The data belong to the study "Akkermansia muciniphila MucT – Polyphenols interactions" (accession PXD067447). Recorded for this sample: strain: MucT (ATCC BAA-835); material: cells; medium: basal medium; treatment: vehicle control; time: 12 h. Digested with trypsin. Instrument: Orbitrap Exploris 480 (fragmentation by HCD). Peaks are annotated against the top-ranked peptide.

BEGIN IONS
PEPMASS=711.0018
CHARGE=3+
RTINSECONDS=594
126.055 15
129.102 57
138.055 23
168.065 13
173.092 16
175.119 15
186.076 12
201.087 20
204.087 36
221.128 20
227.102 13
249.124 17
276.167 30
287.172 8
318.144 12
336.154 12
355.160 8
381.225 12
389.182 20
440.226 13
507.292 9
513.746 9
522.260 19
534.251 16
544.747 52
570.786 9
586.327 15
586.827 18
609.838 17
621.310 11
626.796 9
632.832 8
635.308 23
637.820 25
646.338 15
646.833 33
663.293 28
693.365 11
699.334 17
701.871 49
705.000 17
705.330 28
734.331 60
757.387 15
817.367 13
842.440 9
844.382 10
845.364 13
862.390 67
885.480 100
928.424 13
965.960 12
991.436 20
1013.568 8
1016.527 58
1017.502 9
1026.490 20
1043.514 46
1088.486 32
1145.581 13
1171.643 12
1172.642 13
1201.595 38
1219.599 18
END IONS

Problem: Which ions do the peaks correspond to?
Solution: y1 +R at 175.119, y2 +T at 276.167, y4 +EE at 534.251, y5 +E at 663.293, y6 +A at 734.331, y7 +Q at 862.390, y8 +E at 991.436, y9 +P at 1088.486, y9^2 at 544.747, y16^2 at 965.960, b2 +AE at 201.087, b7 at 842.440, b9 +SN at 1043.514, b9^2 at 522.260, b10^2 +P at 570.786, b11^2 +E at 635.308, b12^2 +Q at 699.334, b16^2 at 928.424, y7-H2O at 844.382, y7-NH3 at 845.364, b9-NH3 at 1026.490, b9-NH3^2 at 513.746, b11-NH3^2 at 626.796, a2 at 173.092, precursor-H2O^3 at 705.000, precursor-NH3^3 at 705.330, internal-PE at 227.102, internal-PEQ at 355.160

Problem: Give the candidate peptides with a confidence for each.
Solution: AEIDREKSNPEQAEEETR
ID confidence: 0.99
Probably co-isolated: TFSAKPQEVERK, charge 2, m/z 710.38; its peaks: b2 at 249.124, b3 at 336.154, y7 at 885.480, y8 at 1013.568, y10 at 1171.643